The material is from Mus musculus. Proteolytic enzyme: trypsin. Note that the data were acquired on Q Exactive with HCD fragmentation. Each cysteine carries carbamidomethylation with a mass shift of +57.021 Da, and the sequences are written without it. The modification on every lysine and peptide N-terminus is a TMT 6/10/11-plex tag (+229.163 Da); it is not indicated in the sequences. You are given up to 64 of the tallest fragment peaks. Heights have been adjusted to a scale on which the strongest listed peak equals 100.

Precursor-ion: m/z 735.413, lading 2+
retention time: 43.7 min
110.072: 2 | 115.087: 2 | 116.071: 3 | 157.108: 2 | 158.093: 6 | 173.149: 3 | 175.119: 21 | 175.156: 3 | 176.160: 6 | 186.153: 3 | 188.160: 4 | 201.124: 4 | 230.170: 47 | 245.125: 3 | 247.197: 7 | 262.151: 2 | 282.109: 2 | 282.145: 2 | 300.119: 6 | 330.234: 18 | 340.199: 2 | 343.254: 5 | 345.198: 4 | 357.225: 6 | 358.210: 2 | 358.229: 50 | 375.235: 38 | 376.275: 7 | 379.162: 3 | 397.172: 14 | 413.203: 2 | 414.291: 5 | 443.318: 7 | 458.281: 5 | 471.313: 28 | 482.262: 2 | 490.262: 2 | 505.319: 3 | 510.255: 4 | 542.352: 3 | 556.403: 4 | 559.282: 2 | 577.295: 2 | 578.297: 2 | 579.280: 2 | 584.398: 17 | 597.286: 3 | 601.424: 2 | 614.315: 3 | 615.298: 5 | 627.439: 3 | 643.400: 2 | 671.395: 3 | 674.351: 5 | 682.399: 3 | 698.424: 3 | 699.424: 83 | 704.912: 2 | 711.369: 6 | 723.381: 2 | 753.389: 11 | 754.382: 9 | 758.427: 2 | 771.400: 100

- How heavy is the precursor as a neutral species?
  1468.811 Da, which is the difference m/z − 1.00728 multiplied by 2.

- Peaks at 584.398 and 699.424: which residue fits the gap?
  That is a gap of 115.026, so it matches aspartate (D) (residue mass 115.027).

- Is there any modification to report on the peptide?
  No, nothing to report.

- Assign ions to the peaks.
  175.119 (y1 +R); 262.151 (y2 +S); 375.235 (y3 +L); 490.262 (y4 +D); 577.295 (y5 +S); 674.351 (y6 +P); 771.400 (y7 +P); 358.229 (b1 +Q); 471.313 (b2 +L); 584.398 (b3 +L); 699.424 (b4 +D); 157.108 (y1-18); 158.093 (y1-17); 245.125 (y2-17); 357.225 (y3-18); 358.210 (y3-17); 559.282 (y5-18); 753.389 (y7-18); 682.399 (b4-17); 330.234 (a1); 443.318 (a2); 556.403 (a3); 201.124 (int. LS); 282.109 (int. PSD-18); 282.145 (int. PPS); 300.119 (int. PSD); 397.172 (int. DPPS); 413.203 (int. PSDL); 510.255 (int. PPSDL); 597.286 (int. PPSDLS); 230.170 (intact tag)

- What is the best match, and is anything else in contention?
  QLLDPPSDLSR (almost certain)

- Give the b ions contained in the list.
  b1, b2, b3 and b4.